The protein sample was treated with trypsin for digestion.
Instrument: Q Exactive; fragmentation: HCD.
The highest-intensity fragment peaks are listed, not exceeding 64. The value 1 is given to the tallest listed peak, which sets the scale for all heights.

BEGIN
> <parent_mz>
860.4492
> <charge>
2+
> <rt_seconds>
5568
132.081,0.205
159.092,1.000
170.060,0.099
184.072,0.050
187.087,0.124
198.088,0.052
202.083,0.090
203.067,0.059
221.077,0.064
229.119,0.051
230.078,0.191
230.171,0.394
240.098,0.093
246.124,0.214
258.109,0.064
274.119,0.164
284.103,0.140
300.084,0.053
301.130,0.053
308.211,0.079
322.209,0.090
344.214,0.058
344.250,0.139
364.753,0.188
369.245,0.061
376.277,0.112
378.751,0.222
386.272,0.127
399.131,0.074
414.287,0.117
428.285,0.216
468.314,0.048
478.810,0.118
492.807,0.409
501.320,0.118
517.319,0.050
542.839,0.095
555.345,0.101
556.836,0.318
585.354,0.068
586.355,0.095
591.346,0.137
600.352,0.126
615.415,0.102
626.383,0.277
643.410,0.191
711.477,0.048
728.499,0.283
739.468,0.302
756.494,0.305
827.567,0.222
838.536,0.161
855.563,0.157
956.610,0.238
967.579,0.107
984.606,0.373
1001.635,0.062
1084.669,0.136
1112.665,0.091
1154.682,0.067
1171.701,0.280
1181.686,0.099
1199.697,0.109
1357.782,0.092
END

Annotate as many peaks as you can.
159.092 imm. W; 202.083 int(ND-28); 203.067 y_2-18; 221.077 y_2; 229.119 int(VE); 230.078 int(ND); 230.171 whole tag; 240.098 int(EQ-18); 246.124 int(SW-28); 258.109 int(EQ); 274.119 int(SW); 301.130 int(WN); 386.272 b_1; 428.285 b_6^2+; 468.314 b_2-17; 492.807 b_7^2+; 555.345 b_3-17; 556.836 b_8^2+; 591.346 b_9-18^2+; 600.352 b_9^2+; 615.415 a_4; 626.383 b_4-17; 643.410 b_4; 728.499 a_5; 739.468 b_5-17; 756.494 b_5; 827.567 a_6; 838.536 b_6-17; 855.563 b_6; 956.610 a_7; 967.579 b_7-17; 984.606 b_7; 1084.669 a_8; 1112.665 b_8; 1171.701 a_9; 1181.686 b_9-18; 1199.697 b_9

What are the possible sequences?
{"[TMT6plex]-RVSAIVEQSWNDS": "almost certain"}

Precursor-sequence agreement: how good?
We calculate m/z 860.4468, so the error is +2.8 ppm.

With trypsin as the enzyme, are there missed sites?
The enzyme failed to cut after R1, giving a count of 1.